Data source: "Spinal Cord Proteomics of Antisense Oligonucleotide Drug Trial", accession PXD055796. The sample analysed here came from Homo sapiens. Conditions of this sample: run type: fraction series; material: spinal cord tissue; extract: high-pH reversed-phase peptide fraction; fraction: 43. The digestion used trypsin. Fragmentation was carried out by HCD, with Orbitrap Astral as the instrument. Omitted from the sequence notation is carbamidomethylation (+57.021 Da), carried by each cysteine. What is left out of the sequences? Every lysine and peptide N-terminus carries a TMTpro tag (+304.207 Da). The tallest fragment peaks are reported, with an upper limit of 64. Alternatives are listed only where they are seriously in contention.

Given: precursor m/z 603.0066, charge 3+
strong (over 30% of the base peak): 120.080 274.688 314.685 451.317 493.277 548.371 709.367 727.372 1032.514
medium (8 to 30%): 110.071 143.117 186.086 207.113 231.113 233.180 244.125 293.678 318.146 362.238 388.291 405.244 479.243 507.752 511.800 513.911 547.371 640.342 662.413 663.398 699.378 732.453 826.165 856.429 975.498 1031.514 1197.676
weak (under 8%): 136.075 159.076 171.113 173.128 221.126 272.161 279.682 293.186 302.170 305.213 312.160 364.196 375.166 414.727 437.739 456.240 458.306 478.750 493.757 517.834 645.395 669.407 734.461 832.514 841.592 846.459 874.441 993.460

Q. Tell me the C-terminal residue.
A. K (lysine).

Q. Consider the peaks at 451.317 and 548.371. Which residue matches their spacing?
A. The difference is 97.054, which corresponds to proline (P), residue mass 97.053.

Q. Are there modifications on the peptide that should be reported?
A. Negative.

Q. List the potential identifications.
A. GMFSFTGLNPK, 99%

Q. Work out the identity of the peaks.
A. 451.32 [y1], 548.37 [y2], 274.69 [y2++], 662.41 [y3], 832.51 [y5], 362.24 [b1], 493.28 [b2], 640.34 [b3], 727.37 [b4], 874.44 [b5], 975.50 [b6], 1032.51 [b7], 645.40 [y3-NH3], 709.37 [b4-H2O], 856.43 [b5-H2O], 699.38 [a4], 143.12 [GL-CO internal], 159.08 [TG internal], 171.11 [GL internal], 272.16 [TGL internal], 120.08 [immonium F], 305.21 [cleaved tag]

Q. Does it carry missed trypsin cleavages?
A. None.

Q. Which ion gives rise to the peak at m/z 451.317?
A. The m/z 451.317 peak is y1, meaning the last residue (K), charge 1+.

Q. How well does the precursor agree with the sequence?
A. The m/z should be 603.0071 in theory, so the error is -0.9 ppm.